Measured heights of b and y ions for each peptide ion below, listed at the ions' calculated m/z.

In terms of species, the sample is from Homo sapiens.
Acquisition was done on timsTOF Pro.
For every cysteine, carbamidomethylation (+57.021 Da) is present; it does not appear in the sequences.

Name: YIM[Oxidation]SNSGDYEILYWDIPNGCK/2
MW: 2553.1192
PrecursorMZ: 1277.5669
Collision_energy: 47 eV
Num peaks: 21
277.155 45 b2
364.165 33 y3
424.190 28 b3
511.222 24 b4
575.261 100 y5
625.265 16 b5
688.345 43 y6
712.297 27 b6
769.319 40 b7
803.372 34 y7
884.345 36 b8
989.451 52 y8
1047.409 37 b9
1152.514 27 y9
1176.451 24 b10
1265.598 23 y10
1289.535 7 b11
1378.682 16 y11
1402.620 16 b12
1507.725 28 y12
1565.683 22 b13

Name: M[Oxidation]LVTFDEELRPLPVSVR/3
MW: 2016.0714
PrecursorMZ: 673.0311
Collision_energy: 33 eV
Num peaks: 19
261.127 43 b2
360.195 75 b3
361.219 26 y3
461.243 16 b4
462.293 22 y8++
518.835 24 y9++
557.341 24 y5
583.356 16 y10++
608.311 16 b5
647.878 35 y11++
670.425 14 y6
705.391 49 y12++
723.338 19 b6
767.477 11 y7
778.925 61 y13++
779.403 25 b13++
829.449 100 y14++
878.983 95 y15++
935.525 14 y16++

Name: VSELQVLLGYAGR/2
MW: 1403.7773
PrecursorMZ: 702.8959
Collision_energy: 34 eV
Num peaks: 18
232.140 13 y2
303.178 18 y3
316.150 25 b3
429.234 22 b4
466.241 15 y4
523.262 100 y5
557.293 46 b5
636.346 87 y6
656.361 12 b6
749.430 99 y7
769.445 15 b7
848.499 34 y8
882.529 9 b8
939.551 12 b9
976.557 46 y9
1089.641 15 y10
1218.684 3 y11
1305.716 15 y12

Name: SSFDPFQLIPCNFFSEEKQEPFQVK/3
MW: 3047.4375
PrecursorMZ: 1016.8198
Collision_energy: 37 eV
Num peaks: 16
246.181 64 y2
322.140 59 b3
534.219 53 b5
618.361 80 y5
681.288 48 b6
809.346 14 b7
878.931 76 y14++
922.430 49 b8
1007.472 52 y16++
1035.515 15 b9
1064.014 41 y17++
1120.556 64 y18++
1184.586 45 y19++
1261.642 100 y10
1306.646 83 y21++
1364.160 45 y22++

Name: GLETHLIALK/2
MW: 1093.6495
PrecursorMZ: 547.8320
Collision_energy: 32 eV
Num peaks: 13
260.197 40 y2
300.155 13 b3
331.234 83 y3
444.318 93 y4
538.262 59 b5
557.402 100 y5
651.346 84 b6
694.461 50 y6
764.430 41 b7
795.509 52 y7
835.467 76 b8
924.551 51 y8
948.551 11 b9

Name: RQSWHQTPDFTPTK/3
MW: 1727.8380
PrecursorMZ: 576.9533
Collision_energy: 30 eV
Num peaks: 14
345.213 100 y3
348.172 47 b5++
412.202 33 b6++
462.725 93 b7++
558.278 13 b4
568.765 76 b9++
642.299 65 b10++
692.823 60 b11++
695.337 67 b5
708.356 22 y6
741.350 61 b12++
805.409 23 y7
823.396 54 b6
924.443 24 b7

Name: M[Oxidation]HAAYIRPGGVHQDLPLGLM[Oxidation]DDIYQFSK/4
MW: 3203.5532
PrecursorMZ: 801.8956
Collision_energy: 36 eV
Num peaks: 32
234.145 62 y2
285.102 45 b2
356.139 33 b3
381.213 65 y3
427.176 8 b4
509.272 66 y4
581.758 99 y9++
638.300 58 y10++
653.827 21 b12++
672.335 62 y5
717.857 59 b13++
723.353 19 y12++
771.879 89 y13++
775.370 30 b14++
785.419 76 y6
828.421 44 y14++
831.912 100 b15++
880.438 76 b16++
900.446 22 y7
936.981 37 b17++
956.477 51 b8
965.491 58 b18++
1015.473 31 y8
1018.493 46 y17++
1022.033 19 b19++
1096.538 22 y19++
1153.064 62 b21++
1162.509 77 y9
1210.578 41 b22++
1275.593 51 y10
1306.647 47 b12
1332.614 22 y11

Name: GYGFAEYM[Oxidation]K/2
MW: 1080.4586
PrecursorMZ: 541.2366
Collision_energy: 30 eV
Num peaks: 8
221.092 78 b2
278.114 31 b3
294.148 37 y2
457.212 60 y3
586.254 50 y4
657.291 100 y5
804.360 23 y6
861.381 83 y7

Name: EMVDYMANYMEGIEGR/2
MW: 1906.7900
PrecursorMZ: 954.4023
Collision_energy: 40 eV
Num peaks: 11
232.140 46 y2
361.183 93 y3
474.267 20 y4
475.186 47 b4
531.289 100 y5
638.249 8 b5
660.331 22 y6
954.370 66 b8
954.435 39 y8
1139.515 21 y10
1248.473 20 b10

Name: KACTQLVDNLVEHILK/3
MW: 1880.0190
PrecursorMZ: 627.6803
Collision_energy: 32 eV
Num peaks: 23
295.142 19 b5++
373.281 29 y3
458.731 43 b8++
461.218 34 b4
510.340 50 y4
515.753 59 b9++
540.806 27 y9++
589.276 100 b5
639.382 56 y5
702.360 51 b6
710.912 37 y12++
738.451 78 y6
801.429 9 b7
811.422 77 b14++
841.451 55 y14++
851.535 26 y7
867.964 53 b15++
916.456 29 b8
965.578 59 y8
1030.499 14 b9
1080.605 47 y9
1143.583 22 b10
1179.673 8 y10

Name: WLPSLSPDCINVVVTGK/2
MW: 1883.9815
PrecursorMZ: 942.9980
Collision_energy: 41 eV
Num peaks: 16
300.171 46 b2
305.182 80 y3
404.250 32 y4
484.255 91 b4
503.319 61 y5
597.340 84 b5
602.387 89 y6
684.372 88 b6
716.430 59 y7
896.451 66 b8
989.545 48 y9
1104.572 12 y10
1201.625 100 y11
1288.657 56 y12
1382.677 29 b12
1401.741 66 y13

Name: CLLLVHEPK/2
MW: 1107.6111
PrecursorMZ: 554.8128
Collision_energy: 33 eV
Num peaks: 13
244.166 26 y2
274.122 96 b2
373.208 25 y3
387.206 55 b3
500.290 32 b4
510.267 91 y4
599.359 39 b5
609.336 94 y5
722.420 100 y6
736.417 19 b6
835.504 34 y7
865.460 12 b7
948.588 19 y8